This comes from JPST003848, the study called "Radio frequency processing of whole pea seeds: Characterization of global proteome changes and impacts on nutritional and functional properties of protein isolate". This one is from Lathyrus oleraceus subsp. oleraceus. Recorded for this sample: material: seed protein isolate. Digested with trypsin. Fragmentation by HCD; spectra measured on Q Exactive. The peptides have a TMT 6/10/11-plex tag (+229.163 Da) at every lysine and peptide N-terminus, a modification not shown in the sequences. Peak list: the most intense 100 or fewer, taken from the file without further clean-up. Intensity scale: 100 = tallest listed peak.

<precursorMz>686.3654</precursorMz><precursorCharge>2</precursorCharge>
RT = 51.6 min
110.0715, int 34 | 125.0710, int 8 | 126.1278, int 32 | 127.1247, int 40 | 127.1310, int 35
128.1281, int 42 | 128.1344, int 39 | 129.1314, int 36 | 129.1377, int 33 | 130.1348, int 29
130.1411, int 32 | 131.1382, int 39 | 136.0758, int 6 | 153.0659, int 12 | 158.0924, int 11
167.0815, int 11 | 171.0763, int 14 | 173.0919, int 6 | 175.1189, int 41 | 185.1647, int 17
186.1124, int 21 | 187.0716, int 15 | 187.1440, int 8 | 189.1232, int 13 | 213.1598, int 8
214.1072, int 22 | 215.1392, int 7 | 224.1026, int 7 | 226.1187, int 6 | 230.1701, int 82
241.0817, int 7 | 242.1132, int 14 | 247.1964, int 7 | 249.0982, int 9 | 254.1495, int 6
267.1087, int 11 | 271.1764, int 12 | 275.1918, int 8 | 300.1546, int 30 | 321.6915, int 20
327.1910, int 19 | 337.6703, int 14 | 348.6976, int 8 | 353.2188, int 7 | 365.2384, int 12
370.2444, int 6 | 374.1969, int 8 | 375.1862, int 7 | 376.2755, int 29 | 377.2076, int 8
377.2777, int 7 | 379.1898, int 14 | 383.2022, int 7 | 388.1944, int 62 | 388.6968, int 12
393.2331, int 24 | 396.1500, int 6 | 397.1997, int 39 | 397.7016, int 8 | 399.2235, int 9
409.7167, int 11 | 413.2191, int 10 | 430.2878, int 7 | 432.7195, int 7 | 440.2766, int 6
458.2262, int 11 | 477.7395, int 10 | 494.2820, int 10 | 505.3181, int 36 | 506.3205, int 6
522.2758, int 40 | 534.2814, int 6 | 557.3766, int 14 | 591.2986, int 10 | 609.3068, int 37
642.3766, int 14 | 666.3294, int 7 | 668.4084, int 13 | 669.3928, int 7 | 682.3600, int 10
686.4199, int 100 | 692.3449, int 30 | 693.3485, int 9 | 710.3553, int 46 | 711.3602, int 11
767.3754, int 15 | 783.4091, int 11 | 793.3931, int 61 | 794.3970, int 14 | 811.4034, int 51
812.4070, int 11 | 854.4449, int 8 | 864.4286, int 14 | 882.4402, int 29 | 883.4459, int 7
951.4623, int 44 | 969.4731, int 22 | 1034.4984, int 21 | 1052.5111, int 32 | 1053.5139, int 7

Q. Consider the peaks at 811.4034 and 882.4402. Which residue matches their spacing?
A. Between the peaks lies a gap of 71.0368, matching alanine (A), for which the residue mass is 71.0371.

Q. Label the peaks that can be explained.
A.
189.1232 y2
393.2331 b1
522.2758 b2
609.3068 b3
710.3553 b4
811.4034 b5
882.4402 b6
969.4731 b7
591.2986 b3-H2O
692.3449 b4-H2O
793.3931 b5-H2O
864.4286 b6-H2O
951.4623 b7-H2O
1052.5111 b8-H2O
365.2384 a1
494.2820 a2
682.3600 a4
783.4091 a5
854.4449 a6
136.0758 Imm-Y
230.1701 tag ion
126.1278 reporter ion
127.1247 reporter ion
127.1310 reporter ion
128.1281 reporter ion
128.1344 reporter ion
129.1314 reporter ion
129.1377 reporter ion
130.1348 reporter ion
130.1411 reporter ion
131.1382 reporter ion
693.3485 b4-H2O isotope
711.3602 b4 isotope
794.3970 b5-H2O isotope
812.4070 b5 isotope
883.4459 b6 isotope
1053.5139 b8-H2O isotope

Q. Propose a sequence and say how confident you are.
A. YESTTASTLVA
How sure: 99%

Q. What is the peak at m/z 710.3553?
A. Assignment for m/z 710.3553: b4, i.e. the first 4 residues (YEST), charge 1+.